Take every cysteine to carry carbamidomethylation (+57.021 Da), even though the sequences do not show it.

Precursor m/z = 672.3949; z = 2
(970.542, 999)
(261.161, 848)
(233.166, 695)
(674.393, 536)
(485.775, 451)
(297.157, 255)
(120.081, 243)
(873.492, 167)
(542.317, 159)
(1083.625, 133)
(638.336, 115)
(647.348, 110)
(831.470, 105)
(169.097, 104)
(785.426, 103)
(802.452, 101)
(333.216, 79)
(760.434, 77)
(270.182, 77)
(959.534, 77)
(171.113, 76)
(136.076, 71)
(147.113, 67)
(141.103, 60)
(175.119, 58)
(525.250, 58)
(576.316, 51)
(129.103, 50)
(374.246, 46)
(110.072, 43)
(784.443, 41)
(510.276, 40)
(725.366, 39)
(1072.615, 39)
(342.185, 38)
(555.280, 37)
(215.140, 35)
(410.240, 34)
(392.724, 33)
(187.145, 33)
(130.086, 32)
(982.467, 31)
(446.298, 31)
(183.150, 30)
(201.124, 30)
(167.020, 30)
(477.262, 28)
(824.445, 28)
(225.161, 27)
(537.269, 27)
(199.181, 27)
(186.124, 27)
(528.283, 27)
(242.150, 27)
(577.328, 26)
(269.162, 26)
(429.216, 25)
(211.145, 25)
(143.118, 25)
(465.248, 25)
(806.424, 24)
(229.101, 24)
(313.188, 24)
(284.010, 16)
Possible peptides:
1. FLLPAQPMISVK (0.99)
PTMs: none; Mass error: +5.2 ppm; Matched intensity: 81%; Bond coverage: 8 of 11; Observed mass: 1342.775 Da
Peak assignments: 147.113 y1; 333.216 y3; 446.298 y4; 674.393 y6; 802.452 y7; 873.492 y8; 970.542 y9; 485.775 y9^2+; 1083.625 y10; 542.317 y10^2+; 261.161 b2; 374.246 b3; 129.103 y1-H2O; 130.086 y1-NH3; 784.443 y7-H2O; 785.426 y7-NH3; 392.724 y7-H2O^2+; 477.262 y9-NH3^2+; 233.166 a2; 141.103 internal-PA-CO; 169.097 internal-PA; 183.150 internal-LP-CO; 201.124 internal-IS; 211.145 internal-LP; 229.101 internal-PM; 297.157 internal-PAQ; 342.185 internal-PMI; 410.240 internal-LPAQ; 429.216 internal-PMIS; 525.250 internal-PAQPM; 528.283 internal-PMISV; 638.336 internal-PAQPMI; 120.081 imm. F

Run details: Sampled organism(s): Homo sapiens. Method used for fragmentation: HCD.